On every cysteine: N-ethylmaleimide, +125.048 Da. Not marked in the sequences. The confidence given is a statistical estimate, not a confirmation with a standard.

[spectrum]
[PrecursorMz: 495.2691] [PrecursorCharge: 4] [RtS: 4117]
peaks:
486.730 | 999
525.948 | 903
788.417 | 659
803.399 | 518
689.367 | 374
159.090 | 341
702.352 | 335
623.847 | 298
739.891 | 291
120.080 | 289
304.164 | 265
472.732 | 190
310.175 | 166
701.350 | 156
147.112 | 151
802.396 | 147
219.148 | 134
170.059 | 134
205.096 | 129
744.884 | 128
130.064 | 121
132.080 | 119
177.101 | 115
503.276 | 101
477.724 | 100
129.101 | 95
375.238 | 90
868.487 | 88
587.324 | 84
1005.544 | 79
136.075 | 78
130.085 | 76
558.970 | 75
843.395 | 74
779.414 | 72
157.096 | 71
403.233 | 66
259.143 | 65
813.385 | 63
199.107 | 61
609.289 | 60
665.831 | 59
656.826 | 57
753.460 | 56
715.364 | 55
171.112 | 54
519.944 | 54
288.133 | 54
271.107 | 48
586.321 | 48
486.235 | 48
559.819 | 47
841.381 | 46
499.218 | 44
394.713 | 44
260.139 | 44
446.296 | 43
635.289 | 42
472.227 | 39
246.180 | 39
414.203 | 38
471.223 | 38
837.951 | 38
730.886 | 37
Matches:
1. VGFVPTMGALHDGHLSLVK | confident
PTMs: none
Monoisotopic mass: 1977.0506 Da
Precursor error: -1.7 ppm
Matched intensity: 49%
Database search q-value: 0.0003
Order not shown by the fragments: V1-G2, G8-A9, G13-L15, S16-L17
Explained peaks:
147.112 y1
246.180 y2
446.296 y4
753.460 y7
868.487 y8
1005.544 y9
503.276 y9^2
559.819 y10^2
623.847 y12^2
689.367 y13^2
739.891 y14^2
788.417 y15^2
525.948 y15^3
837.951 y16^2
558.970 y16^3
157.096 b2
304.164 b3
403.233 b4
130.085 y1-17
730.886 y14-18^2
779.414 y15-18^2
129.101 a2
375.238 a4
171.112 int. PT-28
177.101 int. GF-28
199.107 int. PT
205.096 int. GF
120.080 F immonium

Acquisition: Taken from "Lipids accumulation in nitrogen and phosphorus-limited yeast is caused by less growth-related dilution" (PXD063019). Species listed for the study: Yarrowia lipolytica and Rhodotorula toruloides. Conditions of this sample: strain: IFO0880; material: cells; method: label-free data-dependent acquisition, Orbitrap Fusion Lumos. Digested with trypsin. Tandem mass spectra were obtained by HCD.